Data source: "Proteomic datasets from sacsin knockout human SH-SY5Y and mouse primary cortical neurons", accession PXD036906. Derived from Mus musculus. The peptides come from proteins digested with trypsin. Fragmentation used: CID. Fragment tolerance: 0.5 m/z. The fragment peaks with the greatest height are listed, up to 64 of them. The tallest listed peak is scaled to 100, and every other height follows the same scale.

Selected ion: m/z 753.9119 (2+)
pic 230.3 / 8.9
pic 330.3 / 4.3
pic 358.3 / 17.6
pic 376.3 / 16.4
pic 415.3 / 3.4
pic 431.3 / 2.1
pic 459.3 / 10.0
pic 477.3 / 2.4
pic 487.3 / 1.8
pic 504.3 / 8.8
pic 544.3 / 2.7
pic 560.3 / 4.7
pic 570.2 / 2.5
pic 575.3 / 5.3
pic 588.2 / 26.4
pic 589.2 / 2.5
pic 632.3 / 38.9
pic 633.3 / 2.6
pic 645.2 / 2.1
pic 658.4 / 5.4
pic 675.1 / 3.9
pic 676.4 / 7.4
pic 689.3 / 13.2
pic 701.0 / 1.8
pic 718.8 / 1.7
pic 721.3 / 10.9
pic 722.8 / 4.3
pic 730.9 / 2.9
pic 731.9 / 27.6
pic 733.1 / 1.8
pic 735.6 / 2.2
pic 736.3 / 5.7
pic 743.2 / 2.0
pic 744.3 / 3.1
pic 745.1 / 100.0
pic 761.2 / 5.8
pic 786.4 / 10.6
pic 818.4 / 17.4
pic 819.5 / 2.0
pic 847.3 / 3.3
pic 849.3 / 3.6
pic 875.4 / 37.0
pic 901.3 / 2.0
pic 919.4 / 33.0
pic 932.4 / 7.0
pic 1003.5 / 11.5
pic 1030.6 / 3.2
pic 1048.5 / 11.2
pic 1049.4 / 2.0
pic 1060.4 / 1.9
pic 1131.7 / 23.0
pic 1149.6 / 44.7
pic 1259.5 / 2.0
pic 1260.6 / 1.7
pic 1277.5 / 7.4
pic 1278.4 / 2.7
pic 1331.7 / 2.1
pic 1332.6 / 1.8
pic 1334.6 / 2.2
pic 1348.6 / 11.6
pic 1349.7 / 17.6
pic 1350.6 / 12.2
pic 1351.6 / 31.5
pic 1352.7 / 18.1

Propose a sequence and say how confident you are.
[TMT6plex]-QTETGEGAQK[TMT6plex]
Estimated confidence: firm
Not ruled out: -

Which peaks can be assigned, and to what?
745.1: precursor-H2O²⁺ | 1149.6: y(9) | 632.3: y(4) | 875.4: b(6) | 919.4: y(7) | 588.2: b(3) | 1131.7: b(9) or y(9)-H2O | 358.3: b(1) | 818.4: y(6) | 376.3: y(1) | 689.3: b(4) | 1003.5: b(8) | 1048.5: y(8) | 459.3: b(2) | 504.3: y(2) | 932.4: b(7) | 761.2: y(5) | 560.3: a(3) | 330.3: a(1) | 1030.6: y(8)-H2O | 744.3: y(5)-NH3 | 633.3: y(4) isotope | 589.2: b(3) isotope | 570.2: b(3)-H2O | 431.3: a(2) | 819.5: y(6) isotope | 1049.4: y(8) isotope | 487.3: y(2)-NH3

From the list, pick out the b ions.
b1, b2, b3, b4, b6, b7 and b8.